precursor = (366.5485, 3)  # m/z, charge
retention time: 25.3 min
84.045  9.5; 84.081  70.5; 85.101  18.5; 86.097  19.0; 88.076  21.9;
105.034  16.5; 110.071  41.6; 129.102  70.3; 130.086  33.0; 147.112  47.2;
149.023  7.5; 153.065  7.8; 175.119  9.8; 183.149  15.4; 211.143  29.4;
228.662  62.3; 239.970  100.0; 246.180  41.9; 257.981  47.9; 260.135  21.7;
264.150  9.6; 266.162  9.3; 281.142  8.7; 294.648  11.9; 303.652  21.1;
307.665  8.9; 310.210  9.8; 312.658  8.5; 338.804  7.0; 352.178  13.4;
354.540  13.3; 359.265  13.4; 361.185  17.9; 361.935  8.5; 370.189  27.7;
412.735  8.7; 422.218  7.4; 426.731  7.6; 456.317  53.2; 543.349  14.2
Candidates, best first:
1. HKTSTSPIVK (99%)
Elemental formula: C48H84N14O15
Theoretical neutral mass: 1096.6241 Da
Matched intensity: 61%
Cleavages seen: 6 of 9
Ions assigned: imm(K-17) 84.081; y1-18 129.102; y4(2+) 228.662; y4 456.317; y1 147.112; y2 246.180; imm(H) 110.071; y1-17 130.086; internal-PI 211.143; b7(2+) 370.189; imm(L/I) 86.097; b7-18(2+) 361.185; internal-PI-28 183.149; y5 543.349; y3 359.265; internal-PIV 310.210; b2 266.162; b6-18(2+) 312.658; b8(2+) 426.731

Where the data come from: Species in the dataset: Homo sapiens and Mus musculus. Digestion protease: trypsin. For these measurements the instrument was Q Exactive.